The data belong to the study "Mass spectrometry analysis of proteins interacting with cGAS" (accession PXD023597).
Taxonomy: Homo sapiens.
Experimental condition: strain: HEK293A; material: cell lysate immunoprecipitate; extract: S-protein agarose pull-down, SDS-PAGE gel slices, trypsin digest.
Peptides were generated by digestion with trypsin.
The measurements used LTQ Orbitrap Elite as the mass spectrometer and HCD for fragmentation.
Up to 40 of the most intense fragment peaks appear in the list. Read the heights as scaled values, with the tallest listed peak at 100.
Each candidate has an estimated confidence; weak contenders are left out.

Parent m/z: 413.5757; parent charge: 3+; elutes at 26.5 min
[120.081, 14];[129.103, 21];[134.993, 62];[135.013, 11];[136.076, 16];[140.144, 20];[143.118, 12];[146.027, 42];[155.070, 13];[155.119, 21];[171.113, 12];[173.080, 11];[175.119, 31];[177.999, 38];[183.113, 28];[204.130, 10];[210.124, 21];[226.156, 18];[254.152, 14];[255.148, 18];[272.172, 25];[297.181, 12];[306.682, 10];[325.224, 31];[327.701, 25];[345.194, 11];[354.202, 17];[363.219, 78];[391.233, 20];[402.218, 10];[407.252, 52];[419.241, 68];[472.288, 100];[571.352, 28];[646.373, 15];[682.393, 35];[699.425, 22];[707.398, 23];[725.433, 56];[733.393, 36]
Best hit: RLHVSNIPFR - 0.99
Mods: none; Molecular formula: C56H91N19O13; Bonds covered: 5 of 9; Precursor neutral mass: 1237.705 Da; Order not fixed by the main ion series: R1-H3, V4-S5, P8-F9
Peak labels:
120.081: F immonium
175.119: y1
204.130: b3(2+)
210.124: y3(2+)
297.181: b5(2+)
345.194: b6-H2O(2+)
354.202: b6(2+)
402.218: y3-NH3
407.252: b3
419.241: y3
646.373: y5
707.398: b6